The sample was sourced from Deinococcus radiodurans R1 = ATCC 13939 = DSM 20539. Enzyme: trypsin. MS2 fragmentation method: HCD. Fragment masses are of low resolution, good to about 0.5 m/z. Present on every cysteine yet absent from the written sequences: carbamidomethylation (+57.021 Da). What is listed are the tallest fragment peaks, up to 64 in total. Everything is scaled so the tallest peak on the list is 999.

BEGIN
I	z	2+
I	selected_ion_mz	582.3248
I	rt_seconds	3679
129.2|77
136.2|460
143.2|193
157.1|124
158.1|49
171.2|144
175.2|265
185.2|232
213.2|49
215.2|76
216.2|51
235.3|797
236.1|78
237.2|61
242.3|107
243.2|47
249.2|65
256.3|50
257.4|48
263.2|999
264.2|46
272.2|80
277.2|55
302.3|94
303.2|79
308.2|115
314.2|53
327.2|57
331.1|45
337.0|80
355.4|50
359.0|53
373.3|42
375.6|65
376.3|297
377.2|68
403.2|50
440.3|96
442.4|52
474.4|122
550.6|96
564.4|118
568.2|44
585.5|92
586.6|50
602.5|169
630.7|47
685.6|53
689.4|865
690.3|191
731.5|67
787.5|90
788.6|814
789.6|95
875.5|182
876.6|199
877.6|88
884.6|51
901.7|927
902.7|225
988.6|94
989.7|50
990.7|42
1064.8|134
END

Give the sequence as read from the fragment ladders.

At charge 2+, a precursor m/z of 582.3248 gives a neutral mass of 1162.635 Da.

The y ladder begins at 19.018 (water plus a proton) and is read from the C-terminus:
y1 175.2: +156.2 = R
y3 403.2: +228.0 = a gap consistent with D + L/I, or E + V, or M + P, or N + N
y4 474.4: +71.2 = A
y5 602.5: +128.1 = K/Q
y6 689.4: +86.9 = S
y7 788.6: +99.2 = V
y8 901.7: +113.1 = L/I
y9 1064.8: +163.1 = Y
Remaining mass between the last y ion and MH+: 98.8 = V

We read the b series from the N-terminus, starting from a proton (1.007):
b2 263.2: +262.2 = a gap consistent with D + F, or D + M(+15.99), or M + M, or V + Y
b3 376.3: +113.1 = L/I

The steps fix VYLVS(K/Q)A<228.0>R, where a mass stands for residues that they leave open. Leu and Ile weigh the same, so both are written L.

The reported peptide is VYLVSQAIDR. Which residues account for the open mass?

ID weighs 228.111, for the gap of 228.0.
Whole peptide: calculated 1162.635 Da, measured 1162.635.

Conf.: 99%
Peak labels: 263.2 (b2) | 901.7 (y8) | 689.4 (y6) | 788.6 (y7) | 235.3 (a2) | 136.2 (Y immonium) | 376.3 (b3) | 175.2 (y1) | 902.7 (y8 isotope) | 690.3 (y6 isotope) | 602.5 (y5) | 1064.8 (y9) | 157.1 (y1-H2O) | 474.4 (y4) | 789.6 (y7 isotope) | 585.5 (y5-NH3) | 272.2 (y2-H2O) | 377.2 (b3 isotope) | 884.6 (y8-NH3) | 403.2 (y3)